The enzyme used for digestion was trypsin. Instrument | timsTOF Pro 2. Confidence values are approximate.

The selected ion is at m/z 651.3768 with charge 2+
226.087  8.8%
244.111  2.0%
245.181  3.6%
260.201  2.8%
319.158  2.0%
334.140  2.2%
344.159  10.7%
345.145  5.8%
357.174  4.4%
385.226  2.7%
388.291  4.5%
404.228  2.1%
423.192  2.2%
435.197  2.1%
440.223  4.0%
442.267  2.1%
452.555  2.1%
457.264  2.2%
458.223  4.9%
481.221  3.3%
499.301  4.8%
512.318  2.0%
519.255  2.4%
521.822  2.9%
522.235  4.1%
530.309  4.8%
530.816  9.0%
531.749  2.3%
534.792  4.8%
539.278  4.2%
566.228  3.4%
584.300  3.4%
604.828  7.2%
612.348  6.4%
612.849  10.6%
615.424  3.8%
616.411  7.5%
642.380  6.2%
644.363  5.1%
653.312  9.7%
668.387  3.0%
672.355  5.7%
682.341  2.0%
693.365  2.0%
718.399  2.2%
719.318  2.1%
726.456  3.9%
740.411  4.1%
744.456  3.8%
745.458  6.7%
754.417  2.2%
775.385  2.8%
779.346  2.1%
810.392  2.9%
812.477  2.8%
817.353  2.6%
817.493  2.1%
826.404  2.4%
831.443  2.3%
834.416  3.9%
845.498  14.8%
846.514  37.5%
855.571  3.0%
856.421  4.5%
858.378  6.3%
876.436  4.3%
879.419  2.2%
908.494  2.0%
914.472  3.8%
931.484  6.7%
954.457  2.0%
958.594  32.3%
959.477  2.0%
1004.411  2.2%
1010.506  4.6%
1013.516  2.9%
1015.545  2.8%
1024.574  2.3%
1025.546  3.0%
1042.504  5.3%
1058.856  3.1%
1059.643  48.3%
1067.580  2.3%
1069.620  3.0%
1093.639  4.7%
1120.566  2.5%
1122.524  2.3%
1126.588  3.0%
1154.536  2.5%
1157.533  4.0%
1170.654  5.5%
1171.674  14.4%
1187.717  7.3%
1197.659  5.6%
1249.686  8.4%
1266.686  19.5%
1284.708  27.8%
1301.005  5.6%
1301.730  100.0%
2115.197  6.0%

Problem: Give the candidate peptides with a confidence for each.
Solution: NQTLTENLLKK (99%)

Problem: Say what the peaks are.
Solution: y3 = 388.291 | y5 = 615.424 | y6 = 744.456 | y7 = 845.498 | y8 = 958.594 | y9 = 1059.643 | y10 = 1187.717 | b3 = 344.159 | b8 = 914.472 | y6-18 = 726.456 | y10-17 = 1170.654 | b9-17 = 1010.506 | precursor-18^2 = 642.380 | int(LTEN) = 458.223